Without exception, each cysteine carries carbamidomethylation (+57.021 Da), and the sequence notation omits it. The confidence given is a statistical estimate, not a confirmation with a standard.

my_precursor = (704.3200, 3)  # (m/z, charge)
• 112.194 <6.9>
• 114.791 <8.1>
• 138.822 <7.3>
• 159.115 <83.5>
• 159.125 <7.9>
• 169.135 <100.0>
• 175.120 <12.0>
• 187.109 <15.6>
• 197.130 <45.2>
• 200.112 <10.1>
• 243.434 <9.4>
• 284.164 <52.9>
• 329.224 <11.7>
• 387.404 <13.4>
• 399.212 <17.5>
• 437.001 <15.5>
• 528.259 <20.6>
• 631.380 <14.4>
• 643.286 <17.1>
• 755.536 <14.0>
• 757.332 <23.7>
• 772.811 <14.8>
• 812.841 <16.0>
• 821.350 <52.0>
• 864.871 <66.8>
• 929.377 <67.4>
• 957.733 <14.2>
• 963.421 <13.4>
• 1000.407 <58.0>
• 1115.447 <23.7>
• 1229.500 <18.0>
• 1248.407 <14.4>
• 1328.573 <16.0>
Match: SVPVSPSEVNDAGDNDESHR - very high, 99%
Modifications: none
Calculated mass: 2109.9199 Da
Bonds covered: 15 of 19
Protein: Replication protein A 30 kDa subunit (RPA4, Q13156)
Location: 179-198
Neutral mass: 2109.938 Da
Order not fixed by the main ion series: S1-V2, S7-E8, G13-D14, S18-H19
Interpreted peaks: a(2) (159.115) | internal VP-CO (169.135) | y(1) (175.120) | b(2) (187.109) | internal VP (197.130) | y(3)++ (200.112) | b(3) (284.164) | y(3) (399.212) | y(4) (528.259) | y(5) (643.286) | y(6) (757.332) | y(14)++ (772.811) | y(15)-NH3++ (812.841) | y(15)++ (821.350) | y(16)++ (864.871) | y(8) (929.377) | y(9) (1000.407) | y(10) (1115.447) | y(11) (1229.500) | y(12) (1328.573)

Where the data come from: The sample was prepared from Homo sapiens. MS/MS fragmentation: HCD.